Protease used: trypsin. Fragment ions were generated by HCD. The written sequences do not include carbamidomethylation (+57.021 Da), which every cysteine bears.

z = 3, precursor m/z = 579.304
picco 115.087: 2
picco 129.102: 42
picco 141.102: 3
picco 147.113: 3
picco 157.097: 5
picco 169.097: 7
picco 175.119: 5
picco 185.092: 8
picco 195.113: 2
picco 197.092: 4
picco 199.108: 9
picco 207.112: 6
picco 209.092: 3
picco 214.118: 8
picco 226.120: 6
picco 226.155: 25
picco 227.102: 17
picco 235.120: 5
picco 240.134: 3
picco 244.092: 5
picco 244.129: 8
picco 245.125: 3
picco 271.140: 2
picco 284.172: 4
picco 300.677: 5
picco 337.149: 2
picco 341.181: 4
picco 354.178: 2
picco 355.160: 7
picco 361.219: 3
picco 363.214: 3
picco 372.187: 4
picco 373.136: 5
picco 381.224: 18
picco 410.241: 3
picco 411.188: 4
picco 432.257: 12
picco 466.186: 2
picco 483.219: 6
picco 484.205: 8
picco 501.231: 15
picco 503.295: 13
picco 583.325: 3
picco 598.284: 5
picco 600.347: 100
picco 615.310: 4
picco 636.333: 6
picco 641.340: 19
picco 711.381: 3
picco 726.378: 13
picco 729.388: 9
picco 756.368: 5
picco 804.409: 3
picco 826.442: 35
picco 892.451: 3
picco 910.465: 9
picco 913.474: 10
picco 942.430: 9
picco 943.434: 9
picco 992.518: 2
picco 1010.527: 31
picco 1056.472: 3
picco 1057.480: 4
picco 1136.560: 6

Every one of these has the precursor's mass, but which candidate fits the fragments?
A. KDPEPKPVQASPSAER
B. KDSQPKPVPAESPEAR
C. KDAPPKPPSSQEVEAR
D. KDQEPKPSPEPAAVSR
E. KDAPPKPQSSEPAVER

D
Series b and y, matched ions: 4 for A, 3 for B, 4 for C, 18 for D and 4 for E.

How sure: very strong
Ion assignments: 141.102: int. PA-CO, 157.097: int. PS-CO, 169.097: int. PA, 175.119: y(1)+, 185.092: int. PS, 226.120: b(2)-H2O+, 226.155: int. PK, 227.102: b(2)-NH3+, 240.134: int. PAA, 244.092: int. DQ, 244.129: b(2)+, 245.125: y(2)-NH3+, 300.677: y(6)++, 354.178: b(3)-H2O+, 355.160: b(3)-NH3+, 361.219: y(3)+, 372.187: b(3)+, 373.136: int. DQE, 410.241: int. PKPS, 411.188: int. PSPE, 432.257: y(4)+, 483.219: b(4)-H2O+, 484.205: b(4)-NH3+, 501.231: b(4)+, 503.295: y(5)+, 583.325: y(6)-NH3+, 598.284: b(5)+, 600.347: y(6)+, 636.333: int. PKPSPE, 711.381: y(7)-H2O+, 726.378: b(6)+, 729.388: y(7)+, 804.409: y(15)++, 826.442: y(8)+, 892.451: b(8)-H2O+, 910.465: b(8)+, 913.474: y(9)+, 992.518: y(10)-H2O+, 1010.527: y(10)+, 1136.560: b(10)+